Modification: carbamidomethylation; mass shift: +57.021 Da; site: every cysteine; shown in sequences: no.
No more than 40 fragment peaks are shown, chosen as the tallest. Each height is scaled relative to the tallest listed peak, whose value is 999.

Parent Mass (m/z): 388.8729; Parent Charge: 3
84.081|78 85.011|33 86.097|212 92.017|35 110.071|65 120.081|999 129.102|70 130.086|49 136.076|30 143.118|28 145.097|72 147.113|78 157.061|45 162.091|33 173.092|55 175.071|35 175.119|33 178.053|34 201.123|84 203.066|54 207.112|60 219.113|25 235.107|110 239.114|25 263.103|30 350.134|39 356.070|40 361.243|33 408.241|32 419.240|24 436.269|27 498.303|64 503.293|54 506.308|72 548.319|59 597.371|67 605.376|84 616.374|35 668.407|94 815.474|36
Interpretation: FSDFAVHTIK (0.99)
PTMs: none
Calculated mass: 1163.5975 Da
Precursor mass error: -0.5 ppm
Cleavages seen: 7 of 9
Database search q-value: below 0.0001
Precursor neutral mass: 1163.597 Da
Residues whose order the peaks leave open: F1-S2, T8-I9
Assigned peaks:
84.081|78(immonium K-NH3) 85.011|33(n/a) 86.097|212(immonium L/I) 92.017|35(n/a) 110.071|65(immonium H) 120.081|999(immonium F) 129.102|70(y1-H2O) 130.086|49(y1-NH3) 136.076|30(n/a) 143.118|28(n/a) 145.097|72(n/a) 147.113|78(y1) 157.061|45(n/a) 162.091|33(n/a) 173.092|55(n/a) 175.071|35(internal SD-CO) 175.119|33(n/a) 178.053|34(n/a) 201.123|84(n/a) 203.066|54(internal SD) 207.112|60(a2) 219.113|25(internal FA) 235.107|110(b2) 239.114|25(internal HT) 263.103|30(internal DF) 350.134|39(b3) 356.070|40(n/a) 361.243|33(y3) 408.241|32(y7++) 419.240|24(n/a) 436.269|27(n/a) 498.303|64(y4) 503.293|54(n/a) 506.308|72(n/a) 548.319|59(n/a) 597.371|67(y5) 605.376|84(n/a) 616.374|35(n/a) 668.407|94(y6) 815.474|36(y7)

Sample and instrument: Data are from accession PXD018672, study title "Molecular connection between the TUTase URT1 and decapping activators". Species sampled: Arabidopsis thaliana. For digestion, trypsin was used.